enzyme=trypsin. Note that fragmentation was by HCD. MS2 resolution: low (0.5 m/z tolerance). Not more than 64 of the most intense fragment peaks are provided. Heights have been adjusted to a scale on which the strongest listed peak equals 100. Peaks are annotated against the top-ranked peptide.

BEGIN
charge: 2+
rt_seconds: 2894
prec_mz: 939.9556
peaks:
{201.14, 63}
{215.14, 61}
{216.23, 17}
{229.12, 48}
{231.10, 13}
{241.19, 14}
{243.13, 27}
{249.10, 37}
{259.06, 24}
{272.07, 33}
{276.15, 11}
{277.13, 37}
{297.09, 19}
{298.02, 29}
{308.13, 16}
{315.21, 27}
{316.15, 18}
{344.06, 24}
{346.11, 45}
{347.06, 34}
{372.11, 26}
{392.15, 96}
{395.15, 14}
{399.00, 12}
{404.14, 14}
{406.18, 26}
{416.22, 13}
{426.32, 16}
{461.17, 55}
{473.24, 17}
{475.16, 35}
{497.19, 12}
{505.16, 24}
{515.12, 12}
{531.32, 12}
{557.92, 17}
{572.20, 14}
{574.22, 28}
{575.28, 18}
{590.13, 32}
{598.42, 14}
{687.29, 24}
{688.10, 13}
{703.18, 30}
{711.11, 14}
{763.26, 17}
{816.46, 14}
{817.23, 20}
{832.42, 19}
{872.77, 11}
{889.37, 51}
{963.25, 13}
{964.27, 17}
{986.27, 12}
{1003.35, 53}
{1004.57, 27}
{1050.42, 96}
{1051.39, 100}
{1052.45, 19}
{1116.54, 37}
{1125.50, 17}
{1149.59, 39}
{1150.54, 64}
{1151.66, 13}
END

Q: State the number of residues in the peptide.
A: Peptide length = 17 residues.

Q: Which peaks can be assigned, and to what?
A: 276.15 y2; 404.14 y4; 461.17 y5; 590.13 y6; 703.18 y7; 832.42 y8; 889.37 y9; 1003.35 y10; 1116.54 y11; 229.12 b2; 392.15 b3; 505.16 b4; 763.26 b6; 259.06 y2-NH3; 572.20 y6-H2O; 201.14 a2

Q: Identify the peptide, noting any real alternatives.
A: DIYLEELNGELEGGAEK
Match confidence: 0.99